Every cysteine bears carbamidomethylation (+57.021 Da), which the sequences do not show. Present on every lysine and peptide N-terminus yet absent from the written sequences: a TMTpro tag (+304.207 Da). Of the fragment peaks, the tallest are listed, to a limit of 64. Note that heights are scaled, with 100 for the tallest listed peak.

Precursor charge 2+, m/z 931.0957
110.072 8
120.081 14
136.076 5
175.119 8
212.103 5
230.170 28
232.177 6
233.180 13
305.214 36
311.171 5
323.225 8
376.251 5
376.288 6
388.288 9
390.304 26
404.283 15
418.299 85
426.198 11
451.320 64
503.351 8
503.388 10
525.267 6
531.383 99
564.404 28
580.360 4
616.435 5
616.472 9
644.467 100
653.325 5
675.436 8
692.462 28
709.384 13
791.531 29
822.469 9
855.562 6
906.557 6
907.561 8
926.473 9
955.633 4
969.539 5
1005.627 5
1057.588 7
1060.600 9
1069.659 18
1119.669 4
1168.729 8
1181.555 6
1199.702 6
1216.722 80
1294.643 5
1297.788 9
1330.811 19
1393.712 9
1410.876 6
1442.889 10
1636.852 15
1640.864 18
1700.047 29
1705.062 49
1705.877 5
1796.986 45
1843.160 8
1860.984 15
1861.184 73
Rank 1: LILPNVDVQLK isolated at M+1 (99%)
Mods: only the fixed ones
Formula: C74[13C]14H152N16[15N]4O22
Explained intensity: 58%
Cleavages seen: 10 of 10
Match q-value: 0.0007
Source protein: Isocitrate dehydrogenase [NADP] (IDH2, A0A9F2R1W4)
Protein's organism: Python bivittatus
Precursor neutral mass: 1860.177 Da (M+1 peak)
Order not fixed by the main ion series: none
Peaks accounted for: {"212.103": "int PN", "305.214": "whole tag", "311.171": "int PNV", "390.304": "a1", "418.299": "b1", "426.198": "int PNVD", "451.320": "y1", "503.388": "a2", "525.267": "int PNVDV", "531.383": "b2", "564.404": "y2", "616.472": "a3", "644.467": "b3", "653.325": "int PNVDVQ", "675.436": "y3-NH3", "692.462": "y3", "791.531": "y4", "855.562": "b5", "906.557": "y5", "907.561": "y5 13C", "1005.627": "y6", "1069.659": "b7", "1119.669": "y7", "1168.729": "b8", "1199.702": "y8-NH3", "1216.722": "y8", "1442.889": "y10"}

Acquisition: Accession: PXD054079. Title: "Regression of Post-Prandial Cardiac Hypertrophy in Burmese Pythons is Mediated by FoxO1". organism=Python bivittatus. The sample: material: heart ventricle tissue; mixed: pooled feeding timepoints (TMT multiplex). Proteins were proteolysed with trypsin. Acquisition instrument: Q Exactive HF-X. These are deconvoluted peaks, so an ion of higher charge, the precursor included, can appear at its 1+ m/z.